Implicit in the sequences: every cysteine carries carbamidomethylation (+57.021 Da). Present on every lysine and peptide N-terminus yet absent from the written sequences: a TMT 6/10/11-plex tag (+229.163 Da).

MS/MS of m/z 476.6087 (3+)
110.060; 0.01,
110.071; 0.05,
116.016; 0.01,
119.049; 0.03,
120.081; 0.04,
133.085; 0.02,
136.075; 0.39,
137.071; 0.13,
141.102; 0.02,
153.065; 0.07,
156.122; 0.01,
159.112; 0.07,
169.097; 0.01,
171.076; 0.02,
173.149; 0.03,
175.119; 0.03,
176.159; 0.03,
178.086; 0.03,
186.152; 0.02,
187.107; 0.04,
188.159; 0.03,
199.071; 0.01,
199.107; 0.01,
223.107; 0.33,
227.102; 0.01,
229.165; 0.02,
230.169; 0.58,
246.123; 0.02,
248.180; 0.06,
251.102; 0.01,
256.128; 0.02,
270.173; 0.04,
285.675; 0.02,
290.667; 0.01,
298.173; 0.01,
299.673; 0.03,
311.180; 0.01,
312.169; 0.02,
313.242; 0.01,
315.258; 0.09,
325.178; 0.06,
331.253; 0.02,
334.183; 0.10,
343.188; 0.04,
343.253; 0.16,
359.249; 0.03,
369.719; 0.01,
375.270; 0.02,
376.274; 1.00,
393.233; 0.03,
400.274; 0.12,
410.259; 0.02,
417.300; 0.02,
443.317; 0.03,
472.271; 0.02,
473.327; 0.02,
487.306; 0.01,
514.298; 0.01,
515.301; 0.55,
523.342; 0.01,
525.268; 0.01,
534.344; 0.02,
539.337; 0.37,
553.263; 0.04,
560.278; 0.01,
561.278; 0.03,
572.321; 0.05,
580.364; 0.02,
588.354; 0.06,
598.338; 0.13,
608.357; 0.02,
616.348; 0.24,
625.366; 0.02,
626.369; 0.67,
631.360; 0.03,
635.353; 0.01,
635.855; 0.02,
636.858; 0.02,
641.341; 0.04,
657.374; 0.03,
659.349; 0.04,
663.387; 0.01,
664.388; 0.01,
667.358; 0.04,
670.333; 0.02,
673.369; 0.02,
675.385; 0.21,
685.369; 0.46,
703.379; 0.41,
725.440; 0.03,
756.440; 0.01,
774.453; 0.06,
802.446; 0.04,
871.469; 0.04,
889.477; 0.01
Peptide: IGDTSVSYK (99%)
PTMs: only the fixed ones
Formula: C58[13C]8H108N12[15N]2O20
Theoretical neutral mass: 1426.8073 Da
Share of listed intensity explained: 78%
Protein: Lamin-B1 (Lmnb1, P14733)
Protein's organism: Mus musculus
Neutral mass: 1426.804 Da
Order taken from the database: none
Fragment annotation:
376.274	y1
626.369	y3
230.169	intact tag
515.301	b3
685.369	b5-H2O
703.379	b5
136.075	imm(Y)
539.337	y2
223.107	int. SY-CO
616.348	b4
675.385	a5
343.253	b1
598.338	b4-H2O
400.274	b2
315.258	a1
159.112	int. SV-CO
774.453	a6
588.354	a4
187.107	int. SV
802.446	b6
871.469	b7-H2O
270.173	y2^2
725.440	y4
359.249	y1-NH3
608.357	y3-H2O
169.097	int. SV-H2O
251.102	int. SY
889.477	b7
487.306	a3

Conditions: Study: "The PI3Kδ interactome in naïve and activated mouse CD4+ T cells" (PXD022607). In terms of species, the sample is from Mus musculus. Conditions of this sample: material: CD4+ T cell blasts; extract: streptavidin affinity purification; mixed: p110δ-AviTag vs control pull-down, unstimulated vs TCR-stimulated. The digestion used trypsin. Acquisition: HCD on Q Exactive Plus.